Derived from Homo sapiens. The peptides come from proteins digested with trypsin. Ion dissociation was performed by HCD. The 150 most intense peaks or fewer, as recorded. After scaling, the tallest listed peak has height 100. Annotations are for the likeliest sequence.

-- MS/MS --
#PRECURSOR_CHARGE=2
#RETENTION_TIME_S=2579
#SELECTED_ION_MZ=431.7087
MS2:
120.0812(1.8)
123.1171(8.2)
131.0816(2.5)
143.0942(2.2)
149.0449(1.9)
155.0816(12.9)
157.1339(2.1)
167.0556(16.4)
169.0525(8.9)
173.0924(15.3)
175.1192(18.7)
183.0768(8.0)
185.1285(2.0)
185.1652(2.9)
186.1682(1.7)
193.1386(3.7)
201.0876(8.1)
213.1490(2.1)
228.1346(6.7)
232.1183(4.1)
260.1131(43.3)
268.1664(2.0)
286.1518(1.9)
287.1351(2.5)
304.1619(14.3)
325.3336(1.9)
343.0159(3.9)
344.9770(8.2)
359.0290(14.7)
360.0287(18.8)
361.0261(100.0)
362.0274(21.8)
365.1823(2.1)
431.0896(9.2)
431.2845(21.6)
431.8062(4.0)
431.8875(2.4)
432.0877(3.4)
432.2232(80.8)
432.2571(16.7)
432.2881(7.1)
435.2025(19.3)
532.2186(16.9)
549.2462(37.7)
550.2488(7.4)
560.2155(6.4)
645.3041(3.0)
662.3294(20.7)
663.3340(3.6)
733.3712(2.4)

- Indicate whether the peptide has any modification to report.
  No, none.

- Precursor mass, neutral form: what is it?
  Result 861.403 Da; calc: (m/z − 1.00728) × 2.

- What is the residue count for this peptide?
  7 residues in total.

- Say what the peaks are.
  a_2 = 173.0924, y_1 = 175.1192, b_2-H2O = 183.0768, b_2 = 201.0876, y_2-H2O = 286.1518, y_2-NH3 = 287.1351, y_2 = 304.1619, y_3 = 435.2025, y_4-NH3 = 532.2186, y_4 = 549.2462, y_4 iso1 = 550.2488, y_5-NH3 = 645.3041, y_5 = 662.3294, y_5 iso1 = 663.3340, y_6 = 733.3712

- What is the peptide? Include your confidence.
  1) EALNMER: very strong

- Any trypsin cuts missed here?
  Missed sites: 0.

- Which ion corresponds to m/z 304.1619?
  The ion y_2 gives the peak at m/z 304.1619; it corresponds to the last 2 residues (ER), charge 1+.

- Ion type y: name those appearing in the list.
  y1, y2, y3, y4, y5 and y6.

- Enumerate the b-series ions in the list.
  b2.